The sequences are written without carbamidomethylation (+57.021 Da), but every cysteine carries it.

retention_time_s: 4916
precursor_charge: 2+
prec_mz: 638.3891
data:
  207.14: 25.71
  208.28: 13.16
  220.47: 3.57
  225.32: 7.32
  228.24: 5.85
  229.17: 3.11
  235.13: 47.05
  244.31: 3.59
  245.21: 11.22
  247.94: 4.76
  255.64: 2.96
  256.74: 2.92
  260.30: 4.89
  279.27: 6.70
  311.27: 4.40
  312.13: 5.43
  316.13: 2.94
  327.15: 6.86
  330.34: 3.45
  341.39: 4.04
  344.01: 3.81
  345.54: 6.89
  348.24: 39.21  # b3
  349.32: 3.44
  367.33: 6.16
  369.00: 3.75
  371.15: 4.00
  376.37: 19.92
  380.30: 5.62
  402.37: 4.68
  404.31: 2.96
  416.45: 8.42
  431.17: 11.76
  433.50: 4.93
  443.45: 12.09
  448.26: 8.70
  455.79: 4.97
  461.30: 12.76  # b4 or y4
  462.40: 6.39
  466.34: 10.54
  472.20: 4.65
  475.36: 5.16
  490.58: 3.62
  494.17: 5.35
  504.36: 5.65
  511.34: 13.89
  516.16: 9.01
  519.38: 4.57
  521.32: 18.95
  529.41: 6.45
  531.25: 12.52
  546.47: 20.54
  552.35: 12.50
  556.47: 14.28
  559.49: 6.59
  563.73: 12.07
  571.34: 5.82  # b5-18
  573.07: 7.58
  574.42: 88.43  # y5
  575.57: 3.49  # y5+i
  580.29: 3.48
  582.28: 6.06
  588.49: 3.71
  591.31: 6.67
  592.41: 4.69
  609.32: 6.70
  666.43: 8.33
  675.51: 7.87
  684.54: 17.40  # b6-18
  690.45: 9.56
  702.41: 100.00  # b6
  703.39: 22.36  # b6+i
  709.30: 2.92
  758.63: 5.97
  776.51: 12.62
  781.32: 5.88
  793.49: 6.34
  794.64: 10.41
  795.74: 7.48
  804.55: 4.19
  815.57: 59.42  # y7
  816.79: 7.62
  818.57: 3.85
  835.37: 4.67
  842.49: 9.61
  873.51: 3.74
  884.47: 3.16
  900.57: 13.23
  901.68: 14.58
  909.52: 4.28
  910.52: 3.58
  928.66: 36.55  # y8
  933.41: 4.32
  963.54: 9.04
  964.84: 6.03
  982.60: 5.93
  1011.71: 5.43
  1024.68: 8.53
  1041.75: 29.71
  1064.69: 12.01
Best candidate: EFALKIIDKAK
How sure: 45%
Next best: none of these - 55%
Neutral mass: 1274.764 Da

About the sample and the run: Species sampled: Sus scrofa domesticus. Experimental condition: strain: Pietrain; material: epididymal spermatozoa; health: mature fertile; fraction: gel band 14; extract: SDS extraction, SDS-PAGE in-gel tryptic digest. Proteolysis: trypsin. Acquisition details: instrument LTQ Orbitrap Velos, fragmentation CID. Expect fragment mass errors of up to 0.5 m/z.